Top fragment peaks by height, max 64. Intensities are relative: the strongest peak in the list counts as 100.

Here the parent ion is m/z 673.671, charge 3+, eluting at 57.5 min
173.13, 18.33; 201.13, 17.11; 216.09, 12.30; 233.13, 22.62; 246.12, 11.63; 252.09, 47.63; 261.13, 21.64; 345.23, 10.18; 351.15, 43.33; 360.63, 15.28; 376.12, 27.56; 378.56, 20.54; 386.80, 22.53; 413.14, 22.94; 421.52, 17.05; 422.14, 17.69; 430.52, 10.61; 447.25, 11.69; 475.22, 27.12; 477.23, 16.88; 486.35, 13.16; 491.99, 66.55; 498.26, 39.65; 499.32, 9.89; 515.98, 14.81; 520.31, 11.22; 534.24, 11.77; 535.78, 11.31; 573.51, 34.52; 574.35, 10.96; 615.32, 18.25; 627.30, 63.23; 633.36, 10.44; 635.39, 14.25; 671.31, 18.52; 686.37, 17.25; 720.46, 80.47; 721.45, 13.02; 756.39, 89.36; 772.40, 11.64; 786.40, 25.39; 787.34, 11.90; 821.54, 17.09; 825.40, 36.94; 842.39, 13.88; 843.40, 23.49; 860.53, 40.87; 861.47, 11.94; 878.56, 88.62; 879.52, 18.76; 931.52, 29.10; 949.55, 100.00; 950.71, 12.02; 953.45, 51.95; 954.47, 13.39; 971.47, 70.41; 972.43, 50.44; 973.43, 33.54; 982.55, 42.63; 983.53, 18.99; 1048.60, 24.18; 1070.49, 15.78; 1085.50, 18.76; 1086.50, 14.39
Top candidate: [Carbamidomethyl]-GHVFEESQVAGTPMFVVK
Match confidence: low
Also possible: GH[Carbamidomethyl]VFEESQVAGTPMFVVK (very low)
Observed mass: 2017.991 Da
Fragment annotation, taking the likeliest candidate:
y2 +VK	246.12
y3 +V	345.23
y3++	173.13
y6 +PMF	720.46
y7 +T	821.54
y8 +G	878.56
y9 +A	949.55
y10 +V	1048.60
b2 +[Carbamidomethyl]-GH	252.09
b3 +V	351.15
b4 +F	498.26
b5 +E	627.30
b6 +E	756.39
b7 +S	843.40
b8 +Q	971.47
b8++	486.35
b9 +V	1070.49
b9++	535.78
y8-H2O	860.53
y9-H2O	931.52
y10-H2O++	515.98
b7-H2O	825.40
y9++ or y4-NH3	475.22
b8-H2O or y17++	953.45
b4 iso1	499.32
y6 iso1	721.45
y8 iso1	879.52
y9 iso1	950.71
b8 iso1	972.43

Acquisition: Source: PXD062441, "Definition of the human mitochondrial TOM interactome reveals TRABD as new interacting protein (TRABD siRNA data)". Organism of origin: Homo sapiens. Sample conditions: strain: HEK293 Flp-In T-REx; material: whole cell lysate; medium: SILAC DMEM high glucose with 10% dialyzed FBS; time: 72 h after siRNA transfection; silac mix: TRABD siRNA versus non-targeting siRNA. enzyme=trypsin. Fragmentation: HCD; instrument: Orbitrap Ascend. Fragment m/z values are accurate only to about 0.5.